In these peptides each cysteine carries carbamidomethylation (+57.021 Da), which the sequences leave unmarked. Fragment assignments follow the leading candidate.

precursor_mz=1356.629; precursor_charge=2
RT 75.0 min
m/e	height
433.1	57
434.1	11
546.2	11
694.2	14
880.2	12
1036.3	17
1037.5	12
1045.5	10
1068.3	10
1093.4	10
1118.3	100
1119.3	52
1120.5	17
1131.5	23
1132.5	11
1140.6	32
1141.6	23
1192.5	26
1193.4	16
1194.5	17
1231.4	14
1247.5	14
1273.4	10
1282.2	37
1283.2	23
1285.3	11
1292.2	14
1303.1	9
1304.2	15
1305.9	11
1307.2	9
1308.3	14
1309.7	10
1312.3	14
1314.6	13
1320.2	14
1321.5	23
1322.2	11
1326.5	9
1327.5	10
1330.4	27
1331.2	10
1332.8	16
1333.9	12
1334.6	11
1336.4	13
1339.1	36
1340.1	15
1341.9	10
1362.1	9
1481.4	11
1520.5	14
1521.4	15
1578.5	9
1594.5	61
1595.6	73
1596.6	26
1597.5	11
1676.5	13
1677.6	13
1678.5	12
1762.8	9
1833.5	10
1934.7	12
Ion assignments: 1118.3 = y(11) | 1595.6 = b(15) M+1 | 1594.5 = b(15) | 433.1 = y(4) | 1119.3 = y(11) M+1 | 1282.2 = b(25)^2 | 1140.6 = b(22)^2 | 1192.5 = b(12) | 1036.3 = b(10) | 1193.4 = b(12) M+1 | 1521.4 = y(14) M+1 | 1520.5 = y(14) | 1231.4 = y(12) | 694.2 = b(6) | 1676.5 = y(16) | 1677.6 = y(16) M+1 | 880.2 = b(8) | 1037.5 = b(10) M+1 | 1934.7 = b(19) | 546.2 = y(5) | 434.1 = y(4) M+1 | 1481.4 = b(14) | 1093.4 = b(11) | 1762.8 = b(17)
Plausible peptides:
#1 CVAHLIGEGVGVCELPAGDTMLPGEM 90%
Chemical formula: C114H186N30O38S4
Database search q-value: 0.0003
Observed mass: 2711.243 Da

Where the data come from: Digestion: trypsin. Fragmentation was done with CID. MS2 resolution: low (0.5 m/z tolerance).